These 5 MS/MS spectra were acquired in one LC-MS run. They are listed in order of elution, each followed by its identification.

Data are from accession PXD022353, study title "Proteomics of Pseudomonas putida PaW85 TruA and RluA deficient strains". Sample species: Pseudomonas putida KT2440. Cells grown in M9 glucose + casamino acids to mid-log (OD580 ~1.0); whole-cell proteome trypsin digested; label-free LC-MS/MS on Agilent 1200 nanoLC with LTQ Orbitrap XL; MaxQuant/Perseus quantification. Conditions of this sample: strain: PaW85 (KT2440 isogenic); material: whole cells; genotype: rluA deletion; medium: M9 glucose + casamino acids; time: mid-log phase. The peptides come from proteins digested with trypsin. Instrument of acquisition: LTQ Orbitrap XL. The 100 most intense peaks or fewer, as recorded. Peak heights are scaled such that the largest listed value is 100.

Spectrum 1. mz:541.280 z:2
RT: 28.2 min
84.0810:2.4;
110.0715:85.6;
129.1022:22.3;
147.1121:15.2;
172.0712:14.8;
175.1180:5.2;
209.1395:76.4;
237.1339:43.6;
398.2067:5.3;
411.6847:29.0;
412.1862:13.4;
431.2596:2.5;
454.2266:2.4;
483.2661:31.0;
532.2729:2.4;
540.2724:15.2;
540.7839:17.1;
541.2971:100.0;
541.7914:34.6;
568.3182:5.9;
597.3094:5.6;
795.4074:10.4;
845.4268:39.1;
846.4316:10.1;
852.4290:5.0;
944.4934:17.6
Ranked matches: {"HVYNHGNIK": "99%"}
Mods: none | Theoretical neutral mass: 1080.5465 Da | Neutral mass: 1080.545 Da | Order taken from the database: Y3-N4, G6-N7
Peak assignments: 84.0810 (imm(K-NH3)); 110.0715 (imm(H)); 129.1022 (y1-H2O); 147.1121 (y1); 209.1395 (a2); 237.1339 (b2); 411.6847 (b7++); 412.1862 (b7++ 13C); 431.2596 (y4); 532.2729 (prec-H2O++); 568.3182 (y5); 845.4268 (y7); 846.4316 (y7 13C); 944.4934 (y8)
Probable second peptide in the scan: NGGGPTNPNPR, charge 2, m/z 540.76; its peaks: 172.0712 (b2); 175.1180 (y1); 483.2661 (y4); 597.3094 (y5); 795.4074 (y7); 852.4290 (y8)

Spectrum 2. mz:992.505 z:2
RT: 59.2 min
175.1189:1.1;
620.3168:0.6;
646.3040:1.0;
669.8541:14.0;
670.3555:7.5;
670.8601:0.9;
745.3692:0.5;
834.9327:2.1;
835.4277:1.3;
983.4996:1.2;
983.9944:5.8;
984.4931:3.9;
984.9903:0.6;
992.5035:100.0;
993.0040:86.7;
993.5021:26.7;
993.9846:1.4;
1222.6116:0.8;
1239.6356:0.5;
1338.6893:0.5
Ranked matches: {"SVEKSDVPALQNC[Carbamidomethyl]PQRR": "90%"}
Mods: carbamidomethylation on C13 | Theoretical neutral mass: 1982.9956 Da | Neutral mass: 1982.995 Da | Order taken from the database: S1-E3, K4-D6, P8-R16
Peak assignments: 175.1189 (y1); 620.3168 (y10++); 646.3040 (b6); 669.8541 (y11++); 670.3555 (y11++ 13C); 670.8601 (y11++ 13C2); 745.3692 (b7); 834.9327 (y14++); 835.4277 (y14++ 13C); 983.4996 (prec-H2O++); 983.9944 (prec-NH3++); 984.4931 (prec-NH3++ 13C); 984.9903 (prec-NH3++ 13C2); 992.5035 (prec++); 993.0040 (prec++ 13C); 993.5021 (prec++ 13C2); 1222.6116 (y10-NH3); 1239.6356 (y10); 1338.6893 (y11)

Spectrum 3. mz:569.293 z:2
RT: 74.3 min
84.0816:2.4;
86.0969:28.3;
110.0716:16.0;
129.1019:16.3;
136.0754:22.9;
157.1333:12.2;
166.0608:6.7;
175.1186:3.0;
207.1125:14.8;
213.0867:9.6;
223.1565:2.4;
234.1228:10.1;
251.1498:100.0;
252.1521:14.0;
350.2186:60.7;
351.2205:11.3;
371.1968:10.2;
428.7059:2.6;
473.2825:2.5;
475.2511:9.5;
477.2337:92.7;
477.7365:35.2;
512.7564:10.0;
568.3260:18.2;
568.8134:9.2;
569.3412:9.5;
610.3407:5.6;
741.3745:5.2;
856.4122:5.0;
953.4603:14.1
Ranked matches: {"LAPDMHNLAR": "99%"}
Mods: none | Theoretical neutral mass: 1136.5761 Da | Neutral mass: 1136.571 Da | Order taken from the database: N7-A9
Peak assignments: 86.0969 (imm(L/I)); 110.0716 (imm(H)); 157.1333 (a2); 175.1186 (y1); 213.0867 (int. PD); 371.1968 (y6++); 428.7059 (y7++); 473.2825 (y4); 477.2337 (y8++); 477.7365 (y8++ 13C); 512.7564 (y9++); 610.3407 (y5); 741.3745 (y6); 856.4122 (y7); 953.4603 (y8)

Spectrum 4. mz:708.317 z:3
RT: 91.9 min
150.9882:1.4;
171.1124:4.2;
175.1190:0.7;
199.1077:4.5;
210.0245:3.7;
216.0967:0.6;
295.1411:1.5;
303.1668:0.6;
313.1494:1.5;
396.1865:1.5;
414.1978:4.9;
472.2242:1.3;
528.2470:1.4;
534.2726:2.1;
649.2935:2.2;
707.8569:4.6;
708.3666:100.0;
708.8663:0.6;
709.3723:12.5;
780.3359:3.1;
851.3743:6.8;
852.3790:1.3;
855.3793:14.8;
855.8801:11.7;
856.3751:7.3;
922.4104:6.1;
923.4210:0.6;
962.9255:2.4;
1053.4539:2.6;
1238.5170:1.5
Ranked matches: {"TPSQPMDKGQMAAMDQQMK": "99%"}
Mods: none | Theoretical neutral mass: 2121.9316 Da | Neutral mass: 2121.929 Da | Order taken from the database: T1-P2, S3-Q4, P5-K8, G9-Q10, Q16-K19
Peak assignments: 171.1124 (a2); 199.1077 (b2); 216.0967 (int. SQ); 295.1411 (int. PSQ-H2O); 313.1494 (int. PSQ); 396.1865 (b4-H2O); 414.1978 (b4); 472.2242 (int. PMDK); 534.2726 (y4); 649.2935 (y5); 780.3359 (y6); 851.3743 (y7); 852.3790 (y7 13C); 855.3793 (y15++); 855.8801 (y15++ 13C); 856.3751 (y15++ 13C2); 922.4104 (y8); 923.4210 (y8 13C); 962.9255 (y17++); 1053.4539 (y9); 1238.5170 (y11)

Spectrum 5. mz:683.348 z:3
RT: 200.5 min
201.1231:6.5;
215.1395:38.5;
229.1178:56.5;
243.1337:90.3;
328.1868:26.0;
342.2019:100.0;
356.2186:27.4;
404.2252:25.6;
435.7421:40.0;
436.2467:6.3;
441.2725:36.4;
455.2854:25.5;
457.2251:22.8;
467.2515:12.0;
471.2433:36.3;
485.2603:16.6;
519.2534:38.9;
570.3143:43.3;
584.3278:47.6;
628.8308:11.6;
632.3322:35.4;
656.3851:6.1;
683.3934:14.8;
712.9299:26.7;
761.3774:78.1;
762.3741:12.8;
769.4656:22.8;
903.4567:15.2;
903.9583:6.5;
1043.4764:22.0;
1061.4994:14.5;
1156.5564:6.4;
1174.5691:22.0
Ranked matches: {"EIDEGRFVDLIEIDAASR": "90%"}
Mods: none | Theoretical neutral mass: 2047.0222 Da | Neutral mass: 2047.022 Da | Order taken from the database: E1-I2, D3-D9, A15-R18
Peak assignments: 201.1231 (int. ID-CO); 215.1395 (a2); 229.1178 (int. ID); 243.1337 (b2); 328.1868 (int. VDL); 342.2019 (int. DLI); 356.2186 (int. LIE); 404.2252 (y4); 441.2725 (int. VDLI); 471.2433 (int. DLIE); 519.2534 (y5); 632.3322 (y6); 761.3774 (y7); 762.3741 (y7 13C); 903.4567 (y16++); 903.9583 (y16++ 13C); 1043.4764 (b9-H2O); 1061.4994 (b9); 1156.5564 (b10-H2O); 1174.5691 (b10)